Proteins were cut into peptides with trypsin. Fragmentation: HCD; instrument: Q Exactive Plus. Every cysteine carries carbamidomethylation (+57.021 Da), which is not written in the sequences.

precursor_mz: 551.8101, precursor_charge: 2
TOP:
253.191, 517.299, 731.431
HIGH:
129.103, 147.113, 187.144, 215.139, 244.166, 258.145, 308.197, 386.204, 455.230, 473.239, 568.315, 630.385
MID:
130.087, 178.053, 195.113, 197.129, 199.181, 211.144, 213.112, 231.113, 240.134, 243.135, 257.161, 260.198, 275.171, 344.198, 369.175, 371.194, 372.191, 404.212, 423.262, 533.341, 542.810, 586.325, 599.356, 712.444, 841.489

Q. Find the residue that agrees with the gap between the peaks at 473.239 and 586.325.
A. The match is leucine or isoleucine (L/I): gap 113.086, residue mass 113.084.

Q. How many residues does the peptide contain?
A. It has 9 residues.

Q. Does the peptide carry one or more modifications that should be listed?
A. Yes - cyclisation to pyroglutamate on the N-terminus.

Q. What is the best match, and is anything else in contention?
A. {"[-17.0265]-QFITILEQK": "99%"}

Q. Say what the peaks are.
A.
147.113  y1
275.171  y2
404.212  y3
517.299  y4
630.385  y5
731.431  y6
372.191  b3
473.239  b4
586.325  b5
129.103  y1-H2O
130.087  y1-NH3
257.161  y2-H2O
258.145  y2-NH3
386.204  y3-H2O
455.230  b4-H2O
568.315  b5-H2O
231.113  a2
344.198  a3
542.810  precursor-H2O^2
187.144  IT-CO internal
197.129  IT-H2O internal
215.139  IT internal
243.135  LE internal
371.194  LEQ internal